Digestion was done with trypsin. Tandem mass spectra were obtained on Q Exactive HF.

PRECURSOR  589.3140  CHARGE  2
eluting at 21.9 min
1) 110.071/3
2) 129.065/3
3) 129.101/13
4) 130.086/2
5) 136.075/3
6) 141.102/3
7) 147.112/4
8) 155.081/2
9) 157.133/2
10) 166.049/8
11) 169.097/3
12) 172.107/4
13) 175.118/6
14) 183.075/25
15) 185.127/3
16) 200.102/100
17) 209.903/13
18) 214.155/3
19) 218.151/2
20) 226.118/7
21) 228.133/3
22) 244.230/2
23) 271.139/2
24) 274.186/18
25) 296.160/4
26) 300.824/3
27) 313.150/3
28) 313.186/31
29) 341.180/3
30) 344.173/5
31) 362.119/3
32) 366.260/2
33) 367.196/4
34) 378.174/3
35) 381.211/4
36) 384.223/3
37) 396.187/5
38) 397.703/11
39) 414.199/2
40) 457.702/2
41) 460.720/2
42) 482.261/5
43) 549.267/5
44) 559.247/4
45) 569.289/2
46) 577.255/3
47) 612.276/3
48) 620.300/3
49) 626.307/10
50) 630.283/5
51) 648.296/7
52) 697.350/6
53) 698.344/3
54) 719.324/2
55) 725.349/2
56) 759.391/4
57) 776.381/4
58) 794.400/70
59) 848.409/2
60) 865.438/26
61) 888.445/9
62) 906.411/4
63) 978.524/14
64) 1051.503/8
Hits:
1) AQIAPAGSTYAK	confident
Modifications: none; Elemental formula: C52H84N14O17; Monoisotopic mass: 1176.6139 Da; Error: -0.4 ppm; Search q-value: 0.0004
Peak annotations: 129.065 -> int(AG) | 129.101 -> y1-H2O | 130.086 -> y1-NH3 | 136.075 -> immonium Y | 141.102 -> int(AP-CO) | 147.112 -> y1 | 157.133 -> int(IA-CO) | 169.097 -> int(AP) | 172.107 -> a2 | 183.075 -> b2-NH3 | 185.127 -> int(IA) | 200.102 -> b2 | 218.151 -> y2 | 226.118 -> int(PAG) | 296.160 -> b3-NH3 | 313.150 -> int(PAGS) | 313.186 -> b3 | 367.196 -> b4-NH3 | 381.211 -> y3 | 384.223 -> b4 | 397.703 -> y8(2+) | 414.199 -> int(PAGST) | 482.261 -> y4 | 569.289 -> y5 | 577.255 -> int(PAGSTY) | 626.307 -> y6 | 697.350 -> y7 | 776.381 -> y8-H2O | 794.400 -> y8 | 848.409 -> y9-NH3 | 865.438 -> y9 | 978.524 -> y10